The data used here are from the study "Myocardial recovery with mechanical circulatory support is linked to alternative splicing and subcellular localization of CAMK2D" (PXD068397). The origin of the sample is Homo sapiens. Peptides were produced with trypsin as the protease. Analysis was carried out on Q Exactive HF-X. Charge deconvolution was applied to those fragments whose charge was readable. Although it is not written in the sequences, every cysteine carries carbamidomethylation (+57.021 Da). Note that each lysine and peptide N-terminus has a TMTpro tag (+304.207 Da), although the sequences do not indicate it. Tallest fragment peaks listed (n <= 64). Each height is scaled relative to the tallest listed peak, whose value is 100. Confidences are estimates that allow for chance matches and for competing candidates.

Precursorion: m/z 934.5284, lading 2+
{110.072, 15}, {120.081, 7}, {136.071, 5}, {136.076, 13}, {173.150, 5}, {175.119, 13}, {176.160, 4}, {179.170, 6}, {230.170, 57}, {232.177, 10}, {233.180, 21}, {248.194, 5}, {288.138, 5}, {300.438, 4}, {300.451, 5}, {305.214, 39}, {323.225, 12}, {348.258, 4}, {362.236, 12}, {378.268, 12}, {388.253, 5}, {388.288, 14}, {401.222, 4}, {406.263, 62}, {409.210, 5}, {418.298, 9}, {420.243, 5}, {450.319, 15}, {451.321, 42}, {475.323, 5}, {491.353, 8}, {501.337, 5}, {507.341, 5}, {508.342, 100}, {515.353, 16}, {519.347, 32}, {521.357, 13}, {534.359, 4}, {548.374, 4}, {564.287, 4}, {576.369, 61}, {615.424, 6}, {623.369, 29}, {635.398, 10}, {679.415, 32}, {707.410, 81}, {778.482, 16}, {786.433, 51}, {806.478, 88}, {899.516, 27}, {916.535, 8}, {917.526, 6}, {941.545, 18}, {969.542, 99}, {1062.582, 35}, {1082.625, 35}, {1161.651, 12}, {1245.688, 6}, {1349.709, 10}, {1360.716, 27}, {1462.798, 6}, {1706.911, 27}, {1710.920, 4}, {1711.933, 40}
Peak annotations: 451.321 y1 +K, 508.342 y2 +G, 623.369 y3 +D, 786.433 y4 +Y, 899.516 y5 +I, 1062.582 y6 +Y, 1161.651 y7 +V, 1349.709 y9 +GM, 1462.798 y10 +L, 406.263 b1 +T, 519.347 b2 +L, 576.369 b3 +G, 707.410 b4 +M, 806.478 b5 +V, 969.542 b6 +Y, 1082.625 b7 +I, 1245.688 b8 +Y, 1360.716 b9 +D, 501.337 b2-H2O, 378.268 a1, 491.353 a2, 548.374 a3, 679.415 a4, 778.482 a5, 941.545 a6, 288.138 internal GMV, 401.222 internal LGMV, 136.076 Imm-Y, 305.214 cleaved tag
Assignment: TLGMVYIYDGK [0.99]
Formula: C74[13C]14H140N14[15N]4O23S
Intensity explained: 71%
Protein's organism: Homo sapiens
Measured neutral mass: 1867.042 Da